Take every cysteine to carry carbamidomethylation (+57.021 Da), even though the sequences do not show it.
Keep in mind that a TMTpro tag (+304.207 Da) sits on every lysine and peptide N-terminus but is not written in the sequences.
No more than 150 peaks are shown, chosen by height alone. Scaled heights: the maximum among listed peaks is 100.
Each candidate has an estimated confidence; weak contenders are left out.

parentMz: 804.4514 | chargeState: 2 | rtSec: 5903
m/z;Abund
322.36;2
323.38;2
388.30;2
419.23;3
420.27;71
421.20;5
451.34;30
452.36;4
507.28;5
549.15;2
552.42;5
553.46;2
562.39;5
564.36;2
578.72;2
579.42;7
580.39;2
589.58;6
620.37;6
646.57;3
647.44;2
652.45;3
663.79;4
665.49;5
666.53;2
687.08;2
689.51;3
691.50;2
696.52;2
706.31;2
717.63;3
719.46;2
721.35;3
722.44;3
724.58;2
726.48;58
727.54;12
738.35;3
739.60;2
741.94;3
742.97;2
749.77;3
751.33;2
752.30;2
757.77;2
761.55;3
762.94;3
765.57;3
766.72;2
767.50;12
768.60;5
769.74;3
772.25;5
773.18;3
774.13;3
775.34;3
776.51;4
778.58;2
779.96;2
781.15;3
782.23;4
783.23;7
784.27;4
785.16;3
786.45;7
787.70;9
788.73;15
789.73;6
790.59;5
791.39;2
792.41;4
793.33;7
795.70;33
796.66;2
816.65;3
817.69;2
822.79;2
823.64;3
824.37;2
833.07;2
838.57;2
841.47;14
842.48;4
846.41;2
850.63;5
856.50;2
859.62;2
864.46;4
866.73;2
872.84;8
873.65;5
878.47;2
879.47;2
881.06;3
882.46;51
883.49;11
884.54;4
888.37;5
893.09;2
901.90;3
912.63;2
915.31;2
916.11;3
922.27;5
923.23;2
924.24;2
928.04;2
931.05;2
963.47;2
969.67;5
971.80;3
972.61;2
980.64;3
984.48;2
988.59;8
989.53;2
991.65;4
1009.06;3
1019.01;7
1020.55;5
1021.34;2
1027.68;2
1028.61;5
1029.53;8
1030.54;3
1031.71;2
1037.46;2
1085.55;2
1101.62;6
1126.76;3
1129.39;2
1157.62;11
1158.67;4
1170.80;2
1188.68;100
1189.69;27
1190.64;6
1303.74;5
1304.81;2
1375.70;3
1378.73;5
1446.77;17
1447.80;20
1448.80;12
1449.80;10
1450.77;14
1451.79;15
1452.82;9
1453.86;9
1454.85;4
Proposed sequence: N(+0.98)SLFDFQK (confidence 98%)
Chemical formula: C62[13C]14H116N12[15N]4O21 | Error: +1.9 ppm | Backbone bonds with an ion: 7 of 7 | Protein match: Fibrinogen alpha chain (Fga, P06399) | Residues: 91-98 | Neutral mass: 1606.888 Da | Residues the ladder does not order: none
Explained peaks: 451.34 [y1+] | 579.42 [y2+] | 726.48 [y3+] | 841.47 [y4+] | 988.59 [y5+] | 1101.62 [y6+] | 1188.68 [y7+] | 420.27 [b1+] | 507.28 [b2+] | 620.37 [b3+] | 767.50 [b4+] | 882.46 [b5+] | 1029.53 [b6+] | 1157.62 [b7+] | 562.39 [y2-NH3+] | 864.46 [b5-H2O+] | 795.70 [precursor-H2O++] | 421.20 [b1+ 13C] | 452.36 [y1+ 13C] | 580.39 [y2+ 13C] | 727.54 [y3+ 13C] | 768.60 [b4+ 13C] | 842.48 [y4+ 13C] | 883.49 [b5+ 13C] | 989.53 [y5+ 13C] | 1030.54 [b6+ 13C] | 1158.67 [b7+ 13C] | 1189.69 [y7+ 13C]

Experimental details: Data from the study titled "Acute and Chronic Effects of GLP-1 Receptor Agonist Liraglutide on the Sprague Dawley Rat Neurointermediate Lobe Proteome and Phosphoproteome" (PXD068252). The origin of the sample is Rattus norvegicus. Recorded for this sample: material: neurointermediate lobe of pituitary; strain: Sprague Dawley; fraction: 10. Enzyme: trypsin. Acquisition details: instrument Orbitrap Fusion Lumos, fragmentation CID. Low-resolution MS/MS; allow 0.5 m/z on fragment masses.